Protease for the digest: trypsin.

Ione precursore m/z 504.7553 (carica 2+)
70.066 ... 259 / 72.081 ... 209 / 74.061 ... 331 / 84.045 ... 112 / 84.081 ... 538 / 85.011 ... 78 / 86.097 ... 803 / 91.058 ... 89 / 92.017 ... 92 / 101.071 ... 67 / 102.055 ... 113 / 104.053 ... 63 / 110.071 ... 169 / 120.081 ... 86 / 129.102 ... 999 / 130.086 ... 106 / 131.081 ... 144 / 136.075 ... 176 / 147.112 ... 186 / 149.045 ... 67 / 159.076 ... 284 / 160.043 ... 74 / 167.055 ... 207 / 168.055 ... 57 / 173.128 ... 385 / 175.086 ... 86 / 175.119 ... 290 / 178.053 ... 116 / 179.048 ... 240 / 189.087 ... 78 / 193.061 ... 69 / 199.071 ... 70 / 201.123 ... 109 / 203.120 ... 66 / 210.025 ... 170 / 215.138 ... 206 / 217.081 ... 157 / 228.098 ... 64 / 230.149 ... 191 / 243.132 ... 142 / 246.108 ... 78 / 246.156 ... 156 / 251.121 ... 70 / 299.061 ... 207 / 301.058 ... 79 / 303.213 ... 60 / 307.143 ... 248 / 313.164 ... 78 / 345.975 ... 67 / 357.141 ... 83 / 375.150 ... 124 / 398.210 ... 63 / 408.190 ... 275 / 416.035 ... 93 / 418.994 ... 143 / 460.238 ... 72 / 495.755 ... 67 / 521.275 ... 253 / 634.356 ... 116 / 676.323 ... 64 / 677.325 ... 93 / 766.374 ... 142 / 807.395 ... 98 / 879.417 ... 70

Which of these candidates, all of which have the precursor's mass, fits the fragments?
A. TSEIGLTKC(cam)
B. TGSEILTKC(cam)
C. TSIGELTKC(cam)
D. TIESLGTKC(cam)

Candidate B. The b and y ion matches total 5 for A, 8 for B, 5 for C and 4 for D.

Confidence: 99%
Fragment ions: 179.048 -> y1, 307.143 -> y2, 408.190 -> y3, 521.275 -> y4, 634.356 -> y5, 159.076 -> b2, 246.108 -> b3, 375.150 -> b4, 228.098 -> b3-H2O, 357.141 -> b4-H2O, 74.061 -> a1, 131.081 -> a2, 84.045 -> immonium E-H2O, 84.081 -> immonium K-NH3, 86.097 -> immonium L/I, 102.055 -> immonium E